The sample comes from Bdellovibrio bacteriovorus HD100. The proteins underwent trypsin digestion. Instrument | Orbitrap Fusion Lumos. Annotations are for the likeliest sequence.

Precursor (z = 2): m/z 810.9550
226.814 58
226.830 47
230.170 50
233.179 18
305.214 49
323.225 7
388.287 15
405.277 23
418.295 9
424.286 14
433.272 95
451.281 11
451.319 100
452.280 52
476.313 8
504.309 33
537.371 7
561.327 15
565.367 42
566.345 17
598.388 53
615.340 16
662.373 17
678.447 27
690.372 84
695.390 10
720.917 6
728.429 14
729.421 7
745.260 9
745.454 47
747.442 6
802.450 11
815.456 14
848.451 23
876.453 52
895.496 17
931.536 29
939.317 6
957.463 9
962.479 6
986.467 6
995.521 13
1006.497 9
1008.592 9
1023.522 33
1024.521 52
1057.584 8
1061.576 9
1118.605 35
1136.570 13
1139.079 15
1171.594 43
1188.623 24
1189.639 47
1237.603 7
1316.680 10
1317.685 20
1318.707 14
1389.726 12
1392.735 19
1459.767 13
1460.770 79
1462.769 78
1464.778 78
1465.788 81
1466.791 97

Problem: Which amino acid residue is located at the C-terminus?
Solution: K = lysine.

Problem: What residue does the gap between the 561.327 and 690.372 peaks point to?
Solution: Here the gap is 129.045, a match for glutamate (E) with its residue mass of 129.043.

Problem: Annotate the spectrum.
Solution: tag ion = 305.214, a1 = 405.277, b1 = 433.272, y1 = 451.319, a2 = 476.313, b2 = 504.309, b3 = 561.327, y2 = 598.388, b4 = 690.372, y3-NH3 = 728.429, y3 = 745.454, a5 = 848.451, b5 = 876.453, y4 = 931.536, a6 = 995.521, b6-NH3 = 1006.497, b6 = 1023.522

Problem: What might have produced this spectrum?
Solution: (+304.21)-QAGEWFFK(+304.21)
Probability: 0.99

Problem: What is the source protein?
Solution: YchJ-like middle NTF2-like domain-containing protein (Bd1316, Q6MNE2), residues 114 to 121.

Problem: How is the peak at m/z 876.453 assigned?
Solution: The ion b5 gives the peak at m/z 876.453; it corresponds to the first 5 residues (QAGEW), charge 1+.

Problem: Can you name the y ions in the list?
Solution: y1, y2, y3 and y4.

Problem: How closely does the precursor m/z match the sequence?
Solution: Against the calculated m/z of 810.9551, the error is -0.2 ppm.